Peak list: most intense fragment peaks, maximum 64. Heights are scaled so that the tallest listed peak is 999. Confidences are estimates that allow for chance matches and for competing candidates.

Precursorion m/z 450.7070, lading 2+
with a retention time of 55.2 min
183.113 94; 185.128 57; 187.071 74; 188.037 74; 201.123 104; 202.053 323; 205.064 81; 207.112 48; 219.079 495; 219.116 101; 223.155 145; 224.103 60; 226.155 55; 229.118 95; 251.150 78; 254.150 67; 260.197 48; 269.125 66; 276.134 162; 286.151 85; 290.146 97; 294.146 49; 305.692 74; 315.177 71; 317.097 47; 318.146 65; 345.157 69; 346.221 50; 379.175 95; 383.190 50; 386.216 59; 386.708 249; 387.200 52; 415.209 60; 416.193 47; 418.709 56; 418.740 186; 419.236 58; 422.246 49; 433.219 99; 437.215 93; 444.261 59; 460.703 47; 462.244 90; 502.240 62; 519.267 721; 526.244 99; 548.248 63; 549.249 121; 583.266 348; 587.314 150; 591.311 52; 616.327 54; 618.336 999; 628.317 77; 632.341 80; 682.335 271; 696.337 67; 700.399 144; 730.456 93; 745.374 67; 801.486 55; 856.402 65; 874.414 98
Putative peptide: AM[Oxidation]VGFGM[Oxidation]R
Match probability: 99%
Competing matches: none in contention
Calculated mass: 899.3993 Da
Intensity explained: 43%
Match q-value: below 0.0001
From protein: phosphoglycolate phosphatase (gph, Q8KE05)
Protein positions: 51-58
Species: Chlorobaculum tepidum
Observed mass: 899.399 Da
Peak annotations:
379.175,y3
526.244,y4
583.266,y5
682.335,y6
219.079,b2
318.146,b3
315.177,y3-CH4SO
462.244,y4-CH4SO
519.267,y5-CH4SO
618.336,y6-CH4SO
254.150,b3-CH4SO
418.709,precursor-CH4SO²⁺

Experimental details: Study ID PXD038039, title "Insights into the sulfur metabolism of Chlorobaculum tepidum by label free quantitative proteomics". The sample was obtained from Chlorobaculum tepidum TLS. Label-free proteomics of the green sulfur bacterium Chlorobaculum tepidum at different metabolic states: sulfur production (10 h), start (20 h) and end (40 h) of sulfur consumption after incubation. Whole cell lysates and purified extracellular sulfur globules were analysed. The sample: material: whole cell lysate; time: 40 hours post incubation. Cleaved with trypsin. Dissociation method: HCD.